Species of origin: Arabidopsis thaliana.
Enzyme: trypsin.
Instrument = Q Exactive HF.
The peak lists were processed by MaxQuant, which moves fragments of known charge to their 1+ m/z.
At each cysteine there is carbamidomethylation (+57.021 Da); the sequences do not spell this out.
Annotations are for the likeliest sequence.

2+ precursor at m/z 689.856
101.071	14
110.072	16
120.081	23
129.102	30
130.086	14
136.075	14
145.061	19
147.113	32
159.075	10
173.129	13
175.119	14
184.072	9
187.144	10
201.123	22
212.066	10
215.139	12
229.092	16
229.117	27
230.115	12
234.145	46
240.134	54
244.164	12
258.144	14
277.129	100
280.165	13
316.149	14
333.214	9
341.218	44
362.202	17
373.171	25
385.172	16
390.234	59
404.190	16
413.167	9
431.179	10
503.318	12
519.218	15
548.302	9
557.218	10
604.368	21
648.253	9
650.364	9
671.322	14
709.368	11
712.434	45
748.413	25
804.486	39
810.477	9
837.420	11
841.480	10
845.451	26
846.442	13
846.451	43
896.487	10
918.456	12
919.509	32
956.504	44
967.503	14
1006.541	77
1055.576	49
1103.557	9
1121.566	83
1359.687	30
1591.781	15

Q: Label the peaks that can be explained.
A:
147.113,y1+
234.145,y2+
333.214,y3+
390.234,y4+
503.318,y5+
604.368,y6+
804.486,y8+
919.509,y9+
1006.541,y10+
1121.566,y11+
145.061,b2+
258.144,b3+
373.171,b4+
129.102,y1-H2O+
130.086,y1-NH3+
1103.557,y11-H2O+
240.134,b3-H2O+
557.218,b6-H2O+
316.149,int SLD
431.179,int LDSD

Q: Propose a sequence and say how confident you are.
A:
* GSLDSDISTIGVSK (99%)

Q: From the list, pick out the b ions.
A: b2, b3 and b4.

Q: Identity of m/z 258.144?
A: At m/z 258.144 the ion is b3+, which denotes the first 3 residues (GSL), charge 1+.

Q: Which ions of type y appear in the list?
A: y1, y2, y3, y4, y5, y6, y8, y9, y10 and y11.

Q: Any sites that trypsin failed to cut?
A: It has none.